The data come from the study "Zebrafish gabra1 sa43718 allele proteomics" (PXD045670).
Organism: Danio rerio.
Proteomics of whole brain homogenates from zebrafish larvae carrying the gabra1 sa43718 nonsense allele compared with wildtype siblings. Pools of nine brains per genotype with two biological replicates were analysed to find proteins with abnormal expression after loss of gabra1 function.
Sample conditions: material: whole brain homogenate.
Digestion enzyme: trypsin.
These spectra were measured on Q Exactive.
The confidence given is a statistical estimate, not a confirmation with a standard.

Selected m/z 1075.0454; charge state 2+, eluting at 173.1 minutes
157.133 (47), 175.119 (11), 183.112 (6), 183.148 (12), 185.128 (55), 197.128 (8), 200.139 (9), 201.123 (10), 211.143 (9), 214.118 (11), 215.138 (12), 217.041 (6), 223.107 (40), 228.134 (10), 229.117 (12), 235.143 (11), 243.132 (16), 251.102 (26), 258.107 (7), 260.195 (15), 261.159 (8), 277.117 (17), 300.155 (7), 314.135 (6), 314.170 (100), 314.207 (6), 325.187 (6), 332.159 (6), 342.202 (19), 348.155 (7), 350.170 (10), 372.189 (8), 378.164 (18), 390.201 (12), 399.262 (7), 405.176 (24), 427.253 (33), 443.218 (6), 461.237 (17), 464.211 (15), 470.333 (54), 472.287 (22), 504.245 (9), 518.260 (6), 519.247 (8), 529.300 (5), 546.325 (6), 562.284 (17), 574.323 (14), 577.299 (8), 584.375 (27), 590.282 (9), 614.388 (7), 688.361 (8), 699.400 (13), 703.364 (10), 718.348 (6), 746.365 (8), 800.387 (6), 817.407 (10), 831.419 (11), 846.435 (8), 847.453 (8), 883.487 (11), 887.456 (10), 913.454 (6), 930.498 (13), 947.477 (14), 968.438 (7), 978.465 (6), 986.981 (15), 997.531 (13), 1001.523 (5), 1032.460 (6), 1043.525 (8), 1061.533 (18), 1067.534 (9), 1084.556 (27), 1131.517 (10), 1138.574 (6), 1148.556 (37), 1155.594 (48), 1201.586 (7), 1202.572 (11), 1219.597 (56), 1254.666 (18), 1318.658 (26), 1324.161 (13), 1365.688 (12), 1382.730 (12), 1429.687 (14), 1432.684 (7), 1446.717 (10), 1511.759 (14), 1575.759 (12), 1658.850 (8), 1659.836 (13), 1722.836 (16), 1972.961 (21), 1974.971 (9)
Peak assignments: 260.195 y2 | 470.333 y4 | 584.375 y5 | 699.400 y6 | 846.435 y7 | 947.477 y8 | 1061.533 y9 | 1148.556 y10 | 1219.597 y11 | 1318.658 y12 | 1446.717 y13 | 1575.759 y14 | 1722.836 y15 | 185.128 b2 | 314.170 b3 | 427.253 b4 | 574.323 b5 | 703.364 b6 | 831.419 b7 | 930.498 b8 | 1001.523 b9 | 883.487 y8-64 | 997.531 y9-64 | 1043.525 y9-18 | 1084.556 y10-64 | 1131.517 y10-17 | 1155.594 y11-64 | 1201.586 y11-18 | 1202.572 y11-17 | 1254.666 y12-64 | 1382.730 y13-64 | 1429.687 y13-17 | 1511.759 y14-64 | 913.454 b8-17 | 1432.684 b13-18 | 157.133 a2 | 399.262 a4 | 546.325 a5 | 183.148 internal PL-28 | 200.139 internal QV-28 | 211.143 internal PL | 215.138 internal IE-28 | 228.134 internal QV | 243.132 internal IE | 258.107 internal EQ | 261.159 internal IF | 277.117 internal FE | 325.187 internal NPL | 372.189 internal VASN | 390.201 internal EIF | 405.176 internal FEQ | 504.245 internal FEQV | 518.260 internal IFEQ
Potential peptides:
  AIEIFEQVASNTM(ox)DNPLLK | 99%
PTMs: oxidation on M13; Formula: C94H153N23O32S; Share of listed intensity explained: 66%; Bonds covered: 15 of 18; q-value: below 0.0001; From protein: Zgc:112161 (napba, Q502J1); Position in protein: 181-199; Residues whose order the peaks leave open: A1-I2, P16-L17, L18-K19